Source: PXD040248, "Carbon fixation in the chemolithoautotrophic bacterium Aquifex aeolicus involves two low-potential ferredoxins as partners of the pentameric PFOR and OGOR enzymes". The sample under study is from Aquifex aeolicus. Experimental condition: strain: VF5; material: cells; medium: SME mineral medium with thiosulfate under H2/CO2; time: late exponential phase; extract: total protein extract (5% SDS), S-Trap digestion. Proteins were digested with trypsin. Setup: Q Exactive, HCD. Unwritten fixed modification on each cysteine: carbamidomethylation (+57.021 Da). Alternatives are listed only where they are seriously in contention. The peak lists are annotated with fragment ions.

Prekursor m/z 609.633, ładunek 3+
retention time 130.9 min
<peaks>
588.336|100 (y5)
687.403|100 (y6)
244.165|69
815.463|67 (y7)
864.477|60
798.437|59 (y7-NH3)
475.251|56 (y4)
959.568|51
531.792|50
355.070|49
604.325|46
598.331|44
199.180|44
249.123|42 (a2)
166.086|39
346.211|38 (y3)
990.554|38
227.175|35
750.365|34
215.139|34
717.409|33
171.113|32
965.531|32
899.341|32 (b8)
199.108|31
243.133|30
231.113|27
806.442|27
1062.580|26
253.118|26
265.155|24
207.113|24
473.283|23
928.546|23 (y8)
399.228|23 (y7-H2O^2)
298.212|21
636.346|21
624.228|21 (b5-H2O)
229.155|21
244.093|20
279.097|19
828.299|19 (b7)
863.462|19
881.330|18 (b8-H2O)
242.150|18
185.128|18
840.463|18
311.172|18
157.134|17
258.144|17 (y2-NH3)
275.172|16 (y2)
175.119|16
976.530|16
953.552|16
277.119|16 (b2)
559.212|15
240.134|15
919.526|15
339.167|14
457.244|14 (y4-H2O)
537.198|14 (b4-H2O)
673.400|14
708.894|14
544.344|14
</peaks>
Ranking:
1) EFYDSGEALQVLEAQK, 99%
PTMs: none
Monoisotopic mass: 1825.8734 Da
Share of listed intensity explained: 34%
Bonds covered: 9 of 15
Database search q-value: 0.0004
Protein match: Beta lactamase (cphA2, O67103)
Taxon: Aquifex aeolicus
Residues whose order the peaks leave open: E1-F2, Y3-E7, Q15-K16